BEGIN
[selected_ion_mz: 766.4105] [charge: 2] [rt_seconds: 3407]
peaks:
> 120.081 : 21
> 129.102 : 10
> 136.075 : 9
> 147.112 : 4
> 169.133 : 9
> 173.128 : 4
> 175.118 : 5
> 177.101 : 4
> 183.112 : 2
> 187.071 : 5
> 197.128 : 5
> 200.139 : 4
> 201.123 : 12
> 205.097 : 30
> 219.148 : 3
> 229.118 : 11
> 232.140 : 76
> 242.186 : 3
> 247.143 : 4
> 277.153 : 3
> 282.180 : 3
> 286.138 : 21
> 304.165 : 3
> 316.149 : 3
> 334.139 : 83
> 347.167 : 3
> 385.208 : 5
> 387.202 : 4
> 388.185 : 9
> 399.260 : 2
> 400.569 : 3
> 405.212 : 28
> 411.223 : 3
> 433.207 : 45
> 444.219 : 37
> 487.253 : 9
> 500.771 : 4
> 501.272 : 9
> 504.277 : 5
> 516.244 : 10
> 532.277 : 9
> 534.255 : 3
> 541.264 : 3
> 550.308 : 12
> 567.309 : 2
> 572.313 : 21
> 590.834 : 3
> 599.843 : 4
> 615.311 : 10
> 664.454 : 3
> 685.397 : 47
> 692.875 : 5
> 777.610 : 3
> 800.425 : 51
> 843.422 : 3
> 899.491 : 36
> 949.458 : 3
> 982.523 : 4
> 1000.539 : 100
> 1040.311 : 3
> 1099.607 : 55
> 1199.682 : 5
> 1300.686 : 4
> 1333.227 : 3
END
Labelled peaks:
y1+ +R 175.118
y2+ +G 232.140
y3+ +D 347.167
y4+ +P 444.219
y5+ +K 572.313
y6+ +L 685.397
y7+ +D 800.425
y8+ +V 899.491
y9+ +T 1000.539
y9++ 500.771
y10+ +V 1099.607
y10++ 550.308
y11++ +V 599.843
y13++ +GE 692.875
b2+ +FG 205.097
b3+ +E 334.139
b4+ +V 433.207
b5+ +V 532.277
b12+ 1300.686
y9-H2O+ 982.523
y11-H2O++ 590.834
b6-H2O+ 615.311
a2+ 177.101
a4+ 405.212
a5+ 504.277
int VT-CO 173.128
int VT-H2O 183.112
int GE 187.071
int VT 201.123
int EV 229.118
int LK 242.186
int GEV 286.138
int TVD 316.149
int GEVV 385.208
int VVTV 399.260
Imm-F 120.081
Candidates, best first:
1. FGEVVTVDLKPDGR (0.99)
Chemical formula: C68H110N18O22
Precursor mass error: +1.5 ppm
Cleavages seen: 13 of 13
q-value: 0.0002
From protein: E3 ubiquitin-protein ligase RSP5 (RSP5, P39940)
Location: 618-631
Species: Saccharomyces cerevisiae
Stretches of unproven order: none

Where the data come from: The origin of the sample is Saccharomyces cerevisiae. The sample: strain: BY4742 derivative; material: purified oligosaccharyltransferase complex; genotype: OST3 complex only (ost6 deletion, OST3 overexpression, OST4-1D4 tag); extract: tryptic peptides, EndoH deglycosylated. Cleaved with trypsin. Which instrument and fragmentation? Q Exactive and HCD.